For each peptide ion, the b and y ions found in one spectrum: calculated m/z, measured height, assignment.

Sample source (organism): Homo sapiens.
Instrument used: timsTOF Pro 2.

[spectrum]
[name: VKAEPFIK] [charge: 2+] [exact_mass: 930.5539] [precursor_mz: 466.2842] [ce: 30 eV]
n	mz	RelativeIntensity	Annotation
1	260.197	27	y2
2	299.208	18	b3
3	407.265	52	y3
4	428.250	19	b4
5	504.318	100	y4
6	633.361	49	y5
7	672.372	25	b6
8	704.398	89	y6
9	832.493	46	y7

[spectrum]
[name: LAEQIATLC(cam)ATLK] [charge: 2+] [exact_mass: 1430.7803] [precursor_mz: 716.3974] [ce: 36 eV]
n	mz	RelativeIntensity	Annotation
1	314.171	38	b3
2	432.282	34	y4
3	442.230	46	b4
4	555.314	78	b5
5	626.351	84	b6
6	705.396	100	y6
7	806.444	59	y7
8	877.481	91	y8
9	990.565	43	y9
10	1118.624	16	y10

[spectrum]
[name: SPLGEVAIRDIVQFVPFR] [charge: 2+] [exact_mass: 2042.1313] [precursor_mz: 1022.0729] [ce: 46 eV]
n	mz	RelativeIntensity	Annotation
1	419.240	47	y3
2	518.309	28	y4
3	654.346	51	b7
4	793.436	15	y6
5	923.531	100	b9
6	1005.588	28	y8
7	1378.769	37	b13
8	1624.906	85	b15

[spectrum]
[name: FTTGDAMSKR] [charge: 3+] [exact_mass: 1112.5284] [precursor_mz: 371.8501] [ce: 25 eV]
n	mz	RelativeIntensity	Annotation
1	390.246	100	y3
2	521.286	53	y4
3	592.324	24	y5
4	707.350	89	y6
5	764.372	47	y7

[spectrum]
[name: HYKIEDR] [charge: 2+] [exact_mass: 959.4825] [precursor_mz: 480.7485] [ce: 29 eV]
n	mz	RelativeIntensity	Annotation
1	290.146	33	y2
2	301.130	36	b2
3	660.367	71	y5
4	671.351	50	b5
5	786.378	21	b6
6	823.431	100	y6

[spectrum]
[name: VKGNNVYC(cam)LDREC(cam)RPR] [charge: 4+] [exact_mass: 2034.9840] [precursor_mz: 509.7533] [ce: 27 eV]
n	mz	RelativeIntensity	Annotation
1	272.172	22	y2
2	294.655	48	y4^2
3	359.177	37	y5^2
4	437.227	100	y6^2
5	494.741	31	y7^2
6	513.278	34	b5
7	524.766	31	b9^2
8	551.283	21	y8^2
9	582.279	18	b10^2
10	588.303	43	y4
11	612.346	8	b6
12	631.298	34	y9^2
13	712.830	78	y10^2
14	762.364	55	y11^2
15	775.410	44	b7
16	819.385	48	y12^2
17	876.407	19	y13^2